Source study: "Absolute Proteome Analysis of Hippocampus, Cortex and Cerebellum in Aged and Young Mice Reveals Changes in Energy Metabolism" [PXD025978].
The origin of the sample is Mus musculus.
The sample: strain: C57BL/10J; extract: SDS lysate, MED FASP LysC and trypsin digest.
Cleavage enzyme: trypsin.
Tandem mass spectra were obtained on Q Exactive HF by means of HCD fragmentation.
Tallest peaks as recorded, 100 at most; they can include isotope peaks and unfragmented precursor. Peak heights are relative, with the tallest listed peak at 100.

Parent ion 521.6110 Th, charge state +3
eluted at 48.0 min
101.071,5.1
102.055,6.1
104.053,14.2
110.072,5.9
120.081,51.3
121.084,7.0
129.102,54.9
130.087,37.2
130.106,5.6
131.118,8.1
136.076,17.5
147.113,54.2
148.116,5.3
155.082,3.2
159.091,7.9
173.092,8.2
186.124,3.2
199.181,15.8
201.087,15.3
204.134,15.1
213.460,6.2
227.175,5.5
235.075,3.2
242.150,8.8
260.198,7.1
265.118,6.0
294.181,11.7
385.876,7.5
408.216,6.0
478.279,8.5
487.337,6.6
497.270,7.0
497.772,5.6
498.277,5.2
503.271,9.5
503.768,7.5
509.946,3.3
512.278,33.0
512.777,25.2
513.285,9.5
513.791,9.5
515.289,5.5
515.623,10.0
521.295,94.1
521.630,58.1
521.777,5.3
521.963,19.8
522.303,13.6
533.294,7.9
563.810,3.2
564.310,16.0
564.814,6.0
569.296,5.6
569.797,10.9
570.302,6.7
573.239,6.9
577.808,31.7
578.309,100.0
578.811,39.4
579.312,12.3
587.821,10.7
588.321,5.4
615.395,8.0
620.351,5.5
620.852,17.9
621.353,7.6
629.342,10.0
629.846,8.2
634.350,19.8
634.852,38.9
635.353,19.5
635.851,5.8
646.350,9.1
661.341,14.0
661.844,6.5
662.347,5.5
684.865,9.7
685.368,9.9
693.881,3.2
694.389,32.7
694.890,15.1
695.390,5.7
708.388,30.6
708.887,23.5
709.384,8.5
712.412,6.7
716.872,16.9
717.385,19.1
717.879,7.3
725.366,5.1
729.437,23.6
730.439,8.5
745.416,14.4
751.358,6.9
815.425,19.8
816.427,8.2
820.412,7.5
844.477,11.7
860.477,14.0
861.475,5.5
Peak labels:
immonium Q	101.071
immonium M	104.053
y1-H2O	129.102
y1-NH3	130.087
y1-H2O M+1	130.106
y1	147.113
y1 M+1	148.116
b2	242.150
y2	260.198
y4	487.337
b5-NH3	573.239
y10^2	587.821
y10^2 M+1	588.321
y5	615.395
y11-CH4SO^2	629.342
y11-CH4SO^2 M+1	629.846
y11^2	661.341
y11^2 M+1	661.844
y11^2 M+2	662.347
y6-NH3	712.412
y12^2	725.366
y6	729.437
y6 M+1	730.439
y7	860.477
y7 M+1	861.475
Best candidate: IQM[+15.9949]SNLMNQARLK
Assignment confidence: near certain
Elemental formula: C64H115N21O20S2; Calculated mass: 1561.8069 Da; Precursor error: +2.7 ppm; Explained intensity: 23%; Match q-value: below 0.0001; Source protein: V-type proton ATPase subunit E 1 (Atp6v1e1, P50518); Measured neutral mass: 1561.811 Da; Order not shown by the fragments: S4-L6, A10-R11